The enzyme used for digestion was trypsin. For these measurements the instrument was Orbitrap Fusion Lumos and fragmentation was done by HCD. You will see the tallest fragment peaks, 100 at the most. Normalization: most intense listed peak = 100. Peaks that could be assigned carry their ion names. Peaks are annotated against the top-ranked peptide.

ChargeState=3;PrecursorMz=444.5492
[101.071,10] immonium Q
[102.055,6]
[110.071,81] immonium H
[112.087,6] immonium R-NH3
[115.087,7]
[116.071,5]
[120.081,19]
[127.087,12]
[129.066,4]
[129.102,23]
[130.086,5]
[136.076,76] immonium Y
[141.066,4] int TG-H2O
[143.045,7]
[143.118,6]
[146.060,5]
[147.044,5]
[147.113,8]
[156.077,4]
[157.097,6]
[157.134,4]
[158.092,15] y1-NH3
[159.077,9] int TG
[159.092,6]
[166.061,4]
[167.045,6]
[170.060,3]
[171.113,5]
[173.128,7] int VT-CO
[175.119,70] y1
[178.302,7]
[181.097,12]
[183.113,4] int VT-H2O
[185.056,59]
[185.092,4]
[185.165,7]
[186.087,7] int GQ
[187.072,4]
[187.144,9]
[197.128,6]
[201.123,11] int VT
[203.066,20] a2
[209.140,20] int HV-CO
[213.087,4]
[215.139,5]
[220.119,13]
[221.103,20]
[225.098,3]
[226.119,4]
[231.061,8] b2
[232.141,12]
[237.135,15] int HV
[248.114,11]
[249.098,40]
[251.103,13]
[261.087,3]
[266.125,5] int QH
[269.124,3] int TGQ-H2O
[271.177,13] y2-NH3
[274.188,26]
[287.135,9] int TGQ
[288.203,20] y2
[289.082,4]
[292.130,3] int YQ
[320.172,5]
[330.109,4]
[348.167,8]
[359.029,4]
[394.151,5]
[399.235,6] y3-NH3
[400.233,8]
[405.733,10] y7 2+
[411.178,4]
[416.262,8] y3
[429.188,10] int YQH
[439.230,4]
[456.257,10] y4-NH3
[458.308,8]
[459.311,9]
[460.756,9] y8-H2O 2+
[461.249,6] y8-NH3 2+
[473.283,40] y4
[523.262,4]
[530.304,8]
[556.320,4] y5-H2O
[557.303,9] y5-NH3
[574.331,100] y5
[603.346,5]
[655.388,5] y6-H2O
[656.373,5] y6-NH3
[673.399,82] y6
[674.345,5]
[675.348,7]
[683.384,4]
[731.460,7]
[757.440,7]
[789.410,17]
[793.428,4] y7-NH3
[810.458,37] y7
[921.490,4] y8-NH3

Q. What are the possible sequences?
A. DDYQHVTGQLR
Assignment confidence: 0.99
Other possibilities: none close

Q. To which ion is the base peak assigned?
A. The signal at m/z 574.331 is annotated y5: the last 5 residues (TGQLR), charge 1+.

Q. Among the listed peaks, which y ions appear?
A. y1, y2, y3, y4, y5, y6 and y7.

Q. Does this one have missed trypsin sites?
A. No, none.